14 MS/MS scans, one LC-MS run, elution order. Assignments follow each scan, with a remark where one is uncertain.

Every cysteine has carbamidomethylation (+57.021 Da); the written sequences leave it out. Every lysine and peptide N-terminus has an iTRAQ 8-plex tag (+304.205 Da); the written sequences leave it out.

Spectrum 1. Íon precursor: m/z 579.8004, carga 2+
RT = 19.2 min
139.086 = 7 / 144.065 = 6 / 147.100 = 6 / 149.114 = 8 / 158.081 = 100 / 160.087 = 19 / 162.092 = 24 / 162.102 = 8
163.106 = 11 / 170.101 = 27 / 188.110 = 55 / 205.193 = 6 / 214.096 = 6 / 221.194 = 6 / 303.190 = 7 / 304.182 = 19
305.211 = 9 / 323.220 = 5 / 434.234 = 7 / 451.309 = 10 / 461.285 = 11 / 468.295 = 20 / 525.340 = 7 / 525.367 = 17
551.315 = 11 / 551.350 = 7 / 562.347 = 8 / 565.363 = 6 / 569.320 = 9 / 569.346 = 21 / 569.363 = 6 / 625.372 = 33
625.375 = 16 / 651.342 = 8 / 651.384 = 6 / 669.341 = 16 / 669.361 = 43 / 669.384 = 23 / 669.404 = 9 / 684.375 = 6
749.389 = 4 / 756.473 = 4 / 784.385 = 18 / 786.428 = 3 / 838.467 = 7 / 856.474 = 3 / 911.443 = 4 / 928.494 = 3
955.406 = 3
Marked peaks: no ion series assigned
Call: no confident match

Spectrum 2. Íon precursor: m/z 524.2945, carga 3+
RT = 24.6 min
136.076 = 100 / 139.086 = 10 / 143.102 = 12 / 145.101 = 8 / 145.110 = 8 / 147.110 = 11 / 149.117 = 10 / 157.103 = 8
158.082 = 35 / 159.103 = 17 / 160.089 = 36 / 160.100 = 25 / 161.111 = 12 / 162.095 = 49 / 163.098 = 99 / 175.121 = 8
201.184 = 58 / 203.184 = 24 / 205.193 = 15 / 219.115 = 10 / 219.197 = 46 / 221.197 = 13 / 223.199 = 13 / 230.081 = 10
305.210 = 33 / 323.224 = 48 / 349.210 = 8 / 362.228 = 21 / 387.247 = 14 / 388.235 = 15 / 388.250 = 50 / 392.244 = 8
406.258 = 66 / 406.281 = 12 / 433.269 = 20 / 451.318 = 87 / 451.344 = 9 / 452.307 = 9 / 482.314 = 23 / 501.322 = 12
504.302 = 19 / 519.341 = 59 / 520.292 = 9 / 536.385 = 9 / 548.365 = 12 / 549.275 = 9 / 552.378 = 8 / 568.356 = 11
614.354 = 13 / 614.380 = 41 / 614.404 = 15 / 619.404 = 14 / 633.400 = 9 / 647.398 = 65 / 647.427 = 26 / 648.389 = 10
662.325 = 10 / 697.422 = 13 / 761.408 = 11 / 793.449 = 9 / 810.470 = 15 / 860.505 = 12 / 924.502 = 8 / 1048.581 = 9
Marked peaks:
136.08,imm(Y)
305.21,cleaved tag
406.26,b1
451.32,y1
501.32,b2-H2O
519.34,b2
614.38,y2
619.40,a3
647.40,b3
761.41,y3
793.45,b4-NH3
810.47,b4
Call: TIQYM[+15.9949]YK
Confidence: 99%
Runners-up: n/a
Calculated mass: 1569.8686 Da; Precursor mass error: -4.4 ppm

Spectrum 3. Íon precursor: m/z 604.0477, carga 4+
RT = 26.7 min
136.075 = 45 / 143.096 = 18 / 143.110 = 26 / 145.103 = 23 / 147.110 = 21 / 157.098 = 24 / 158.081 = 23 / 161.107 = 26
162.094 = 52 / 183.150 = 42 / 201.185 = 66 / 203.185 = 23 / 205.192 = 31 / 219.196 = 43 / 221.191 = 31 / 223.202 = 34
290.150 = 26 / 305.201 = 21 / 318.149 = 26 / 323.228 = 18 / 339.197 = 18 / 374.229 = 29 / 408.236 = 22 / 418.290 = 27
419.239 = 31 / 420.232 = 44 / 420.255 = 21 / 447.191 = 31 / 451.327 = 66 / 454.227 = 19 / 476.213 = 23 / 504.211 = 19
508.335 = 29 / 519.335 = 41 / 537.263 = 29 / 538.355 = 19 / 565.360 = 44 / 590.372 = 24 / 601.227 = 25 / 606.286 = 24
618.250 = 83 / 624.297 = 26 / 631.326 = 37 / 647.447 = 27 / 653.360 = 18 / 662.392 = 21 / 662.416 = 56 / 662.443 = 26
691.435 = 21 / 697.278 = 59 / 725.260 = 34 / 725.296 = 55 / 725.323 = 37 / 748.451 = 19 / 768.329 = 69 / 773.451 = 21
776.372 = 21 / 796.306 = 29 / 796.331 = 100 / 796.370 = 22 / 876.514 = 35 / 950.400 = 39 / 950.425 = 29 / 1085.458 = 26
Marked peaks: no ion series assigned
Call: unassigned

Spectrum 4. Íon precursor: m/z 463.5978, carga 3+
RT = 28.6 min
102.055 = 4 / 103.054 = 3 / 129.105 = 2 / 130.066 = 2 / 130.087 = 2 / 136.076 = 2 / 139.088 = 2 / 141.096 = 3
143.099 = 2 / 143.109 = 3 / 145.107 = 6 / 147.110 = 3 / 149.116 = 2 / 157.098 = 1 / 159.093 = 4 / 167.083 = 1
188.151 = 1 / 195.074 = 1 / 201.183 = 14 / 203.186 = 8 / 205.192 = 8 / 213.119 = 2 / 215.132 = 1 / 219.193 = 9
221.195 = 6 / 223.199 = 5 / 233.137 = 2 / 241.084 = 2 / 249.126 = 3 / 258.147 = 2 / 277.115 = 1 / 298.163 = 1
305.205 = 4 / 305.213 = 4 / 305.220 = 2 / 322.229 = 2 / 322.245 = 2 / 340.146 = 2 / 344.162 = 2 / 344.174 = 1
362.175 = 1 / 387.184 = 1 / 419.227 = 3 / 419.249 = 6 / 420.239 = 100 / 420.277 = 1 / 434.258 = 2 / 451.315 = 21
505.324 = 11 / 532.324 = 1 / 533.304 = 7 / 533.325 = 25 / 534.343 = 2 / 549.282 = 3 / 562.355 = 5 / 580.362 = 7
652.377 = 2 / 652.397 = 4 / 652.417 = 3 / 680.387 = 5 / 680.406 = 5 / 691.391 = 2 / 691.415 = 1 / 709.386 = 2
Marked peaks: no ion series assigned
Call: not identified

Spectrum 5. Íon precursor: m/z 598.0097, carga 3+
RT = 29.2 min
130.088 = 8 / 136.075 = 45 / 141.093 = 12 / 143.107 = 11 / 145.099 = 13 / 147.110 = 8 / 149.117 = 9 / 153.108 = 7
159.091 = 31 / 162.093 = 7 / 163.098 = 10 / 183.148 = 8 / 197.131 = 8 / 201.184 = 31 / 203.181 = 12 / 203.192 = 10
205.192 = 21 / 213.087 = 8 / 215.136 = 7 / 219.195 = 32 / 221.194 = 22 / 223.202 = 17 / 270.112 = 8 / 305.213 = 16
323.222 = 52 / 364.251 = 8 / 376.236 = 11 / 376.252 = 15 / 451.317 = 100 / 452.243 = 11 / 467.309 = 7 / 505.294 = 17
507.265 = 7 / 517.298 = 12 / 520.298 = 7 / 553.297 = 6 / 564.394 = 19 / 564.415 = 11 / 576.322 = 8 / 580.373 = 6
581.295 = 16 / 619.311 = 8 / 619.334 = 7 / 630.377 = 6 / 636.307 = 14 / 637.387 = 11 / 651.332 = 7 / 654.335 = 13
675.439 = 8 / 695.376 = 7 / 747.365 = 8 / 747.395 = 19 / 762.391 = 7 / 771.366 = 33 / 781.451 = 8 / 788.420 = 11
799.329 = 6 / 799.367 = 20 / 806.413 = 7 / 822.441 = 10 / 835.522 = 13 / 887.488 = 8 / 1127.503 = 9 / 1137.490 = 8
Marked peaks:
305.21,cleaved tag
376.25,b1
451.32,y1
505.29,b2
564.39,y2
619.33,b3
747.40,b4
835.52,y5
Call: AENQPIGDVLK
Confidence: 80%
Runners-up: anything else, probability 20%

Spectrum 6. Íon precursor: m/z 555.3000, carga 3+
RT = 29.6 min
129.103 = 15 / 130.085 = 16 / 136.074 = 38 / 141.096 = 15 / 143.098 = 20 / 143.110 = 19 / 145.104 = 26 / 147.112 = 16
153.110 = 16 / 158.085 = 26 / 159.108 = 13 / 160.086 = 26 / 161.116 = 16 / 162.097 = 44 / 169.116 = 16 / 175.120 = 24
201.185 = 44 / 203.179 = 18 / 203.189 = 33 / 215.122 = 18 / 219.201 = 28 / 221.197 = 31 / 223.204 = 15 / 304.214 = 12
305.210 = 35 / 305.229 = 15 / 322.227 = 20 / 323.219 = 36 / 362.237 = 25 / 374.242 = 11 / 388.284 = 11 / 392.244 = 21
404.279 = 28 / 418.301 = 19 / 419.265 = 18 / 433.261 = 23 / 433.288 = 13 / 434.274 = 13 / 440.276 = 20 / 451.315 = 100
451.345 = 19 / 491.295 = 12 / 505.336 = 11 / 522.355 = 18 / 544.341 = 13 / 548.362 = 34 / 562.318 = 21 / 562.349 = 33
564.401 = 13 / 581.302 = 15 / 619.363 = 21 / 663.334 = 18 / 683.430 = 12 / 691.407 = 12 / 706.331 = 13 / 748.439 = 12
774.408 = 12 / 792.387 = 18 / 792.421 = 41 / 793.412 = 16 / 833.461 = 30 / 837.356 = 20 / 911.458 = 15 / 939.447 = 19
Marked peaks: no ion series assigned
Call: no confident match

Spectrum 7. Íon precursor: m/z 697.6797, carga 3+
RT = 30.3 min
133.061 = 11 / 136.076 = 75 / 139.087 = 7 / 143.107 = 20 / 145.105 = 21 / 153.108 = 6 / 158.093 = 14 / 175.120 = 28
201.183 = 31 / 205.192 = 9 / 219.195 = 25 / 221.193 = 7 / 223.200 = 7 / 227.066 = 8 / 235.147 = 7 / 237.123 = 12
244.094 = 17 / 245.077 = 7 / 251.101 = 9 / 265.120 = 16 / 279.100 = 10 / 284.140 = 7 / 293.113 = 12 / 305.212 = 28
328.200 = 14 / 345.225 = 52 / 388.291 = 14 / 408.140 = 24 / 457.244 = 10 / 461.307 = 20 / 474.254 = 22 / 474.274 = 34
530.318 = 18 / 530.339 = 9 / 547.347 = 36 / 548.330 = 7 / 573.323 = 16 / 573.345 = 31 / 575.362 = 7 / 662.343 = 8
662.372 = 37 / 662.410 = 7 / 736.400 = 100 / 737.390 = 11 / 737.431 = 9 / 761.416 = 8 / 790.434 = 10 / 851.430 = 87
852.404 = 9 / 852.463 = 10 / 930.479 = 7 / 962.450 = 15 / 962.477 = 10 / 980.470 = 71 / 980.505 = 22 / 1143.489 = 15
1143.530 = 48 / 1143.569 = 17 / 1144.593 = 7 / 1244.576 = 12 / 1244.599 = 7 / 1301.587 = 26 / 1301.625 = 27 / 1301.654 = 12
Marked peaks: no ion series assigned
Call: no reliable match

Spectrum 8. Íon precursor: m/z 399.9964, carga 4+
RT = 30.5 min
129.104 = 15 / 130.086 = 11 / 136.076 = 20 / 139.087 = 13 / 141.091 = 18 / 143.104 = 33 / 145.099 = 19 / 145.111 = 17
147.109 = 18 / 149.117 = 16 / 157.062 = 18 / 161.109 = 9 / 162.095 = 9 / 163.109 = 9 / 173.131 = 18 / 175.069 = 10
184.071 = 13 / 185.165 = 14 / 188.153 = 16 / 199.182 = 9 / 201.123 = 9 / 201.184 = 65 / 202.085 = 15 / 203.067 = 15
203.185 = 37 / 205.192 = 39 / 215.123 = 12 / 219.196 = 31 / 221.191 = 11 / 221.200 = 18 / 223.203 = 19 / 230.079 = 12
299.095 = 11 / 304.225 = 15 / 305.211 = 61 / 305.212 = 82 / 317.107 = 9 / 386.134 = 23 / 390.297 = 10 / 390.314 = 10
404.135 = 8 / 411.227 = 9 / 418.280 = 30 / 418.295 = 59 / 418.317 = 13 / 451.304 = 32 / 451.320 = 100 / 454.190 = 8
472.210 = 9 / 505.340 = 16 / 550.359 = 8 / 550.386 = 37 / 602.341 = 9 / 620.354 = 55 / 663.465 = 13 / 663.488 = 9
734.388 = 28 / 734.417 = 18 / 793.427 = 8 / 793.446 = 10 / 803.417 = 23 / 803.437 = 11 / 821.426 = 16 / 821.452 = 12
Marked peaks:
299.10,int(SDN-H2O)
305.21,cleaved tag
317.11,int(SDN)
390.30,a1
418.30,b1
451.32,y1
550.39,y2
602.34,b3-H2O
620.35,b3
663.47,y3
734.39,b4
803.42,b5-H2O
821.43,b5
Call: ISDNSILVK
Confidence: 99%
Runners-up: n/a
Calculated mass: 1595.9708 Da; Precursor mass error: -8.9 ppm

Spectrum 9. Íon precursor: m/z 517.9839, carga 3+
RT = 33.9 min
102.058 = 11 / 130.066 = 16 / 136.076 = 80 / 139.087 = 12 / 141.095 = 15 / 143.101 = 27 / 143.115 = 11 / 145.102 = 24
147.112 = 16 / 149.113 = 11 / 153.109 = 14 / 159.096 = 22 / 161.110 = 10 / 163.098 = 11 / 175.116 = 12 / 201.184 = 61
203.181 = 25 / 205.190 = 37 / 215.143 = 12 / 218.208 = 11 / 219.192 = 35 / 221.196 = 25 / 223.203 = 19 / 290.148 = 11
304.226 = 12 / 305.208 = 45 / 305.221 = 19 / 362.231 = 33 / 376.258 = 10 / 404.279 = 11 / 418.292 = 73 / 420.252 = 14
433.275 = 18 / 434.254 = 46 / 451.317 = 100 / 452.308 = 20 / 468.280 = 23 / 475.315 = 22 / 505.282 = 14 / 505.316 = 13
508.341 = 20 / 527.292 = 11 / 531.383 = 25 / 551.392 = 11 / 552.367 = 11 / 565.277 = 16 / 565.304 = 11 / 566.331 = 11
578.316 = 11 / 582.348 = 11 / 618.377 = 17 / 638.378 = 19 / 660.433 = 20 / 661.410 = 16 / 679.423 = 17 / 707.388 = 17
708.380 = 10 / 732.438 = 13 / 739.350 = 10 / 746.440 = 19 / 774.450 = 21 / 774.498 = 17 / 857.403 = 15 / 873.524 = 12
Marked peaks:
418.29,b1
451.32,y1
531.38,b2
660.43,b3
661.41,y3-H2O
679.42,y3
774.45,b4
873.52,b5
Call: ILENVEVK
Confidence: 45%
Runners-up: anything else, probability 55%

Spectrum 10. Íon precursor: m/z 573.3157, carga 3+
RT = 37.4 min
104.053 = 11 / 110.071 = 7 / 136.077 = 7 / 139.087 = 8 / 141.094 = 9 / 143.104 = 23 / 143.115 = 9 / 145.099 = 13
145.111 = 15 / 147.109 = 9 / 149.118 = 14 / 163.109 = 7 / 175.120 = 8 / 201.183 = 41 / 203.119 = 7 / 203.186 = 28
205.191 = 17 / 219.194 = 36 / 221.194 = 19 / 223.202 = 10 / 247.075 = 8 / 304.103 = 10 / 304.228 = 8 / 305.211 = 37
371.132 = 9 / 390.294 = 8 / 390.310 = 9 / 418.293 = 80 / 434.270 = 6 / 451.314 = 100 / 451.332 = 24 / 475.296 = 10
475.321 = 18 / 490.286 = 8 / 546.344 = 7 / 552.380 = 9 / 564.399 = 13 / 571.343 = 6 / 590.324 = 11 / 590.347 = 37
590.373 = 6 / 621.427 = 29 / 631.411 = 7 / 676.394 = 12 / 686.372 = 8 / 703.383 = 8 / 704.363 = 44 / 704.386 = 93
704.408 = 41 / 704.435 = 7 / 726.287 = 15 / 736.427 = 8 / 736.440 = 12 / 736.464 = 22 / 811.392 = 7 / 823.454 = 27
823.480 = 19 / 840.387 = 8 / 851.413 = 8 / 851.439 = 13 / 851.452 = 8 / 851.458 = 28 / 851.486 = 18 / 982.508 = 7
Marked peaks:
305.21,cleaved tag
451.31,y1
475.32,b2
564.40,y2
851.41,b5
Call: AVECSSESLK
Confidence: 30%
Runners-up: anything else, probability 70%

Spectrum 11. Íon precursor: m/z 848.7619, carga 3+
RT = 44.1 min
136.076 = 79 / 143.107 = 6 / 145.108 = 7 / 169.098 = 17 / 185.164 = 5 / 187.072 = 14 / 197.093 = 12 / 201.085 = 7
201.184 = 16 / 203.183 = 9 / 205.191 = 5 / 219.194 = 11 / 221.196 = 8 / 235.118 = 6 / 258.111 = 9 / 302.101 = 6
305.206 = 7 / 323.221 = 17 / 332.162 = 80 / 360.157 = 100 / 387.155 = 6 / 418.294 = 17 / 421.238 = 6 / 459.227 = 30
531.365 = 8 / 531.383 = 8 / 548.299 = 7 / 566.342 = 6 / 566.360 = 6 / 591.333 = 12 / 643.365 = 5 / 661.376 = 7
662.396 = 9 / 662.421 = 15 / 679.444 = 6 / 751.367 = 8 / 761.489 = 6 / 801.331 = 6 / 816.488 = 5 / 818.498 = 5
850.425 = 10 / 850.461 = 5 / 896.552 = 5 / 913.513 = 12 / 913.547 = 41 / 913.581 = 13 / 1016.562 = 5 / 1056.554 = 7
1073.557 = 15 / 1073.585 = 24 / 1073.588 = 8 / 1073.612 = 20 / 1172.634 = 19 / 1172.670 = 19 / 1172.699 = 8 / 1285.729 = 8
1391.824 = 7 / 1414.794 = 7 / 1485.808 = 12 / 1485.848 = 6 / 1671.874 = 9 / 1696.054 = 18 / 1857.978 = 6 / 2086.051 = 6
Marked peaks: no ion series assigned
Call: no peptide assigned

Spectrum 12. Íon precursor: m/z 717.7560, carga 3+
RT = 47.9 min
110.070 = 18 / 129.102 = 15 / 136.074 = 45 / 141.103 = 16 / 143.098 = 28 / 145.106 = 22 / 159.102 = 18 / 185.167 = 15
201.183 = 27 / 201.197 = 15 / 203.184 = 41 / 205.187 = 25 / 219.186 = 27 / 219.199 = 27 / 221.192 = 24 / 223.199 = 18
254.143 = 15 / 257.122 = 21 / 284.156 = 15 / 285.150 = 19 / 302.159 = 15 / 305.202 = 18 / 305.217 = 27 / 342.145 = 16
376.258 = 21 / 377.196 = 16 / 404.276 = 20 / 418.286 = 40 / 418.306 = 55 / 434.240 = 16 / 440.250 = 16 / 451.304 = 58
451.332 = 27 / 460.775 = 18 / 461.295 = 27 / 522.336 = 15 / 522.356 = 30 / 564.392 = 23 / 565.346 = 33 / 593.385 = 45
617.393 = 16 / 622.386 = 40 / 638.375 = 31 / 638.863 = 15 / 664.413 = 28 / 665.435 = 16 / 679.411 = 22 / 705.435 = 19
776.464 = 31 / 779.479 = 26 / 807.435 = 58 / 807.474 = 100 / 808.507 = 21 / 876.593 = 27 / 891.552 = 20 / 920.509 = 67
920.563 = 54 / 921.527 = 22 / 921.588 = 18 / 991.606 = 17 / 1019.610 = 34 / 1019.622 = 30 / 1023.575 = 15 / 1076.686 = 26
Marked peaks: no ion series assigned
Call: unassigned

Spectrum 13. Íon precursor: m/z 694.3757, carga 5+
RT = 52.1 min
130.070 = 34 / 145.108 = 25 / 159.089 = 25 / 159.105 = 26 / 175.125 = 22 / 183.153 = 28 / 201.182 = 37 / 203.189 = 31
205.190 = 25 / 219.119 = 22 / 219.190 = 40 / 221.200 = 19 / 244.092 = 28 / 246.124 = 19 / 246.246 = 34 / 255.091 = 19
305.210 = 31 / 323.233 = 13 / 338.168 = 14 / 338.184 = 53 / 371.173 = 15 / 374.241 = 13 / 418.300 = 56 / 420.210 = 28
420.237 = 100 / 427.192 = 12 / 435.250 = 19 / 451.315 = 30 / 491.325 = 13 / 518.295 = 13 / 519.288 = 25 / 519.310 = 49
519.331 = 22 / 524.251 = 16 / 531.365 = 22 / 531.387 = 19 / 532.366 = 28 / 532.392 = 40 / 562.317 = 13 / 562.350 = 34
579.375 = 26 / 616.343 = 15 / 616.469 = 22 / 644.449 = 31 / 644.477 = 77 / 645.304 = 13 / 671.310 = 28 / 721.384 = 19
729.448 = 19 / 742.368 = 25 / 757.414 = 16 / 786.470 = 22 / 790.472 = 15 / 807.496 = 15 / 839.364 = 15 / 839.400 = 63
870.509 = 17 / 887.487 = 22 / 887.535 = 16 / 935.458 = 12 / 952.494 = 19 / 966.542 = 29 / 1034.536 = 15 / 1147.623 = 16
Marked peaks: no ion series assigned
Call: none found

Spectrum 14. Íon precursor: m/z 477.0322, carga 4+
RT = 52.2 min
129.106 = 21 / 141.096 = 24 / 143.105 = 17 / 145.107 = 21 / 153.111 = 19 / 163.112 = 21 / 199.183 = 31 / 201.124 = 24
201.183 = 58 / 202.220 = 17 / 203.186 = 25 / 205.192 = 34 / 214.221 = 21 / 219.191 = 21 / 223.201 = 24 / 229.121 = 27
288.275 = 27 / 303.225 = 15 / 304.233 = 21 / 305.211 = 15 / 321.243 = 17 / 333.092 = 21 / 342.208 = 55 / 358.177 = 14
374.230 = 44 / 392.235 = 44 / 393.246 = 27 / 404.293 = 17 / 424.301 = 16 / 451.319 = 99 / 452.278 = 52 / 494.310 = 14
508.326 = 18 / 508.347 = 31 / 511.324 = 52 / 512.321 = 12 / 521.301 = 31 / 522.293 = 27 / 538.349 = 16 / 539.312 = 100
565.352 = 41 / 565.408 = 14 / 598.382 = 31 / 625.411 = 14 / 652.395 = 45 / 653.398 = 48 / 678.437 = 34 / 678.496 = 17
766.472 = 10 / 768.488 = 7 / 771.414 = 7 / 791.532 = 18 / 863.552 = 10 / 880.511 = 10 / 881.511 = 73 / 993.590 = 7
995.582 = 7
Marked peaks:
305.21,cleaved tag
451.32,y1
452.28,b1
565.35,b2
598.38,y2
678.44,b3
768.49,y4
791.53,b4
Call: FILLACDGLFK
Confidence: 90%
Runners-up: n/a
Calculated mass: 1904.1055 Da; Precursor mass error: -3.0 ppm

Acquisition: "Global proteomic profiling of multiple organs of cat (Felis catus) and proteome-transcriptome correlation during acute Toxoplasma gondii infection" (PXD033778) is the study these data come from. The material is from Felis catus. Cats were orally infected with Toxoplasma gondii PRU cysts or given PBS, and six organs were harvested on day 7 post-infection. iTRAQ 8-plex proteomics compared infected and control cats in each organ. Experimental condition: time: 7 days post-infection. The enzyme used for digestion was trypsin. Run on TripleTOF 5600.